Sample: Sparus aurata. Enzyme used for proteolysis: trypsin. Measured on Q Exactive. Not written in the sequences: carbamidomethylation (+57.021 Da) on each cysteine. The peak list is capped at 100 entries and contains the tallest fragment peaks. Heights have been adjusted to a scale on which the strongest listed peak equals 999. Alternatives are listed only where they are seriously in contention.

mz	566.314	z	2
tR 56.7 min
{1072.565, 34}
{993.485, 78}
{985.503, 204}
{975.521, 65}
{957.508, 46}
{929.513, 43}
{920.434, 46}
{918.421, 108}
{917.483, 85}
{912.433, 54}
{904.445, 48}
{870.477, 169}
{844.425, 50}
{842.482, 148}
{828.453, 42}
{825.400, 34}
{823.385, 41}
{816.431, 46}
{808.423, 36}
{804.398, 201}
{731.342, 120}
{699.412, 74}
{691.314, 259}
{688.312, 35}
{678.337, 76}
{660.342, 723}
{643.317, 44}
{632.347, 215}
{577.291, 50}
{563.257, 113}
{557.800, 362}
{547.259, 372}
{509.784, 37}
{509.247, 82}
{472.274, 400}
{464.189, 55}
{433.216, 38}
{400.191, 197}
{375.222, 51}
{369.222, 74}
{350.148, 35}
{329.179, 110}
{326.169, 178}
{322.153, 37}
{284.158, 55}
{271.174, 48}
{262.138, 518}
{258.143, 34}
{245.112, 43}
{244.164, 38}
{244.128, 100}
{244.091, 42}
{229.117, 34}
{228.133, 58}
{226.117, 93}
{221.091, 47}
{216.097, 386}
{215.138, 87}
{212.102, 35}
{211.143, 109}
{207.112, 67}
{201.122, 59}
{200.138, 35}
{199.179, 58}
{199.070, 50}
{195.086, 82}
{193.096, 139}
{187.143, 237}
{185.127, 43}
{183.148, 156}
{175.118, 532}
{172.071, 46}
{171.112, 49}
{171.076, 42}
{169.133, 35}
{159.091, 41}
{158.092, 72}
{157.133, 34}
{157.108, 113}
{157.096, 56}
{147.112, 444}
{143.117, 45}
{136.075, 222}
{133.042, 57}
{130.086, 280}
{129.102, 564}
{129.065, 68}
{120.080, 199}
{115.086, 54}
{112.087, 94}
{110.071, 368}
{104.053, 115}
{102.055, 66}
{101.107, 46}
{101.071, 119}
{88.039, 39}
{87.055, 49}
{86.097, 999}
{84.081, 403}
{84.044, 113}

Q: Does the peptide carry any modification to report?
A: Negative.

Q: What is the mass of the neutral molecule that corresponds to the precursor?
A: 1130.613 Da; that is (m/z − 1.00728) times 2.

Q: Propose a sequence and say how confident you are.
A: RQDFIPLDK [high]

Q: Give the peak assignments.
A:
147.112	y1 +K
262.138	y2 +D
375.222	y3 +L
472.274	y4 +P
400.191	b3 +RQD
547.259	b4 +F
660.342	b5 +I
870.477	b7 +PL
985.503	b8 +D
129.102	y1-H2O
130.086	y1-NH3
244.128	y2-H2O
245.112	y2-NH3
643.317	b5-NH3
632.347	a5
842.482	a7
957.508	a8
557.800	parent-NH3 2+
326.169	int. PLD
84.044	imm Q-NH3
84.081	imm K-NH3
86.097	imm L/I
88.039	imm D
101.071	imm Q
101.107	imm K
112.087	imm R-NH3
120.080	imm F

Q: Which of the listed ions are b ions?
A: b3, b4, b5, b7 and b8.

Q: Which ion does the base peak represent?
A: The identity of the m/z 86.097 peak is imm L/I: the immonium ion of leucine or isoleucine.

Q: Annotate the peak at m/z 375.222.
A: m/z: 375.222 | Ion: y3 | Description: the last 3 residues (LDK), charge 1+